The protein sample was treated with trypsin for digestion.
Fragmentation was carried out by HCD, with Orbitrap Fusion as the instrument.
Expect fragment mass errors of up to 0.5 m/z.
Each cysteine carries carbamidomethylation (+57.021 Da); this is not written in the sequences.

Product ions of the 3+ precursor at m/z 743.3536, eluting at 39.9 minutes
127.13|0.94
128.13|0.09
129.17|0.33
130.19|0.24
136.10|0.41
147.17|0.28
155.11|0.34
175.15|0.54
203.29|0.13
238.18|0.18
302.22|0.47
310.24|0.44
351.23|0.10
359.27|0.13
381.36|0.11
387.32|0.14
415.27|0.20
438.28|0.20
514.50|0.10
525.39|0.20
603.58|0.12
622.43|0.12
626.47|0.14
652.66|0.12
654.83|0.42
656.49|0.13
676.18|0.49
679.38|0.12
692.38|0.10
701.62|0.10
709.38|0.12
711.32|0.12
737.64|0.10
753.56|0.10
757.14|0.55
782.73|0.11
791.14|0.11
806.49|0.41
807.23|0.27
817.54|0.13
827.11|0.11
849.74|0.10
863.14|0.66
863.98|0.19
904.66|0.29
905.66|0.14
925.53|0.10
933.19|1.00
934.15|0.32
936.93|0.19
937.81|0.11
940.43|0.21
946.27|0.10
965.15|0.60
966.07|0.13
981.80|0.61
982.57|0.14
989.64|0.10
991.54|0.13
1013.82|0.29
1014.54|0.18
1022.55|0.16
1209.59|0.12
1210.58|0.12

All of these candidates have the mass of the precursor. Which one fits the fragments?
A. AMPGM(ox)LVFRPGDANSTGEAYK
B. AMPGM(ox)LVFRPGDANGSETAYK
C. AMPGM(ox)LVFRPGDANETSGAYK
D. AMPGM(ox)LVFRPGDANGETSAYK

Pick C, AMPGM(ox)LVFRPGDANETSGAYK.

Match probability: 0.98
Peak identities:
y1-H2O 129.17
imm Y 136.10
y1 147.17
a2 175.15
y2 310.24
y3 381.36
y4 438.28
y5 525.39
y6 626.47
y19+++ 676.18
y14++ 757.14
y15++ 806.49
y16++ 863.14
y9 940.43
y18++ 965.15
a9 991.54
y19++ 1013.82
y12 1209.59